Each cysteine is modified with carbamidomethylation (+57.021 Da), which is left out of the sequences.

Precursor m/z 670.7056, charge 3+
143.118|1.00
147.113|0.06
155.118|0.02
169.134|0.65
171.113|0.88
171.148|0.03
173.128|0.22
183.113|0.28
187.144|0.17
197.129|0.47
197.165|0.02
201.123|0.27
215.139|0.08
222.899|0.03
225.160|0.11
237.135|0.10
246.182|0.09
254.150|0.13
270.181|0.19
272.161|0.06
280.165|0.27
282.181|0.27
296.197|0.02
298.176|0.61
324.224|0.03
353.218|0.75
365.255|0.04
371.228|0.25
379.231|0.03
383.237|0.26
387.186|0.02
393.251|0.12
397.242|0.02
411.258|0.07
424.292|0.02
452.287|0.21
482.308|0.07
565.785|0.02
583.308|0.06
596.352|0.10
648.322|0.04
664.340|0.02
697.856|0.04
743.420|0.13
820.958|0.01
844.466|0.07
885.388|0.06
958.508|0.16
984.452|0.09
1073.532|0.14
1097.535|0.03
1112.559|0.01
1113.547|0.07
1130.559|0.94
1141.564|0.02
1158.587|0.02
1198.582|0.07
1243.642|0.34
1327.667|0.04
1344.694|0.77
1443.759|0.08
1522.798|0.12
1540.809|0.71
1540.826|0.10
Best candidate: AVVTVPVTIGDNTFNVHVK
ID confidence: very high
Modifications: none
Error: +0.2 ppm
Matched intensity: 90%
Species: Nitrososphaera viennensis
Observed mass: 2009.095 Da
Ions assigned: 143.118: a2; 1130.559: y10; 171.113: b2; 1344.694: y12; 353.218: b4-H2O; 1540.809: y14; 169.134: int VP-CO; 298.176: int TVP; 197.129: int VP; 1243.642: y11; 183.113: int VT-H2O; 201.123: int VT; 280.165: int TVP-H2O; 383.237: y3; 371.228: b4; 173.128: int VT-CO; 452.287: b5-H2O; 270.181: b3; 187.144: int TI-CO; 958.508: y8; 1073.532: y9; 254.150: int TIG-H2O; 743.420: y6; 1522.798: y14-H2O; 596.352: y5; 237.135: int VH; 246.182: y2; 215.139: int TI; 1443.759: y13; 482.308: y4; 411.258: int PVTI; 844.466: y7; 583.308: int PVTIGD; 272.161: int TIG; 147.113: y1; 1327.667: y12-NH3; 296.197: int VPV; 565.785: y10(2+); 397.242: int VTVP; 664.340: y12-NH3(2+); 387.186: int TIGD

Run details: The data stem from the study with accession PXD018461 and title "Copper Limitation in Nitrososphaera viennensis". The sample was obtained from Nitrososphaera viennensis EN76. Conditions of this sample: strain: EN76; material: cells; treatment: copper limitation (TETA chelator); time: 13 days; extract: TRIzol protein extract. Enzyme: trypsin. The mass spectrometer used for acquisition was Q Exactive Plus. Processing: isotope clusters collapsed and converted to charge 1; other peaks left as measured.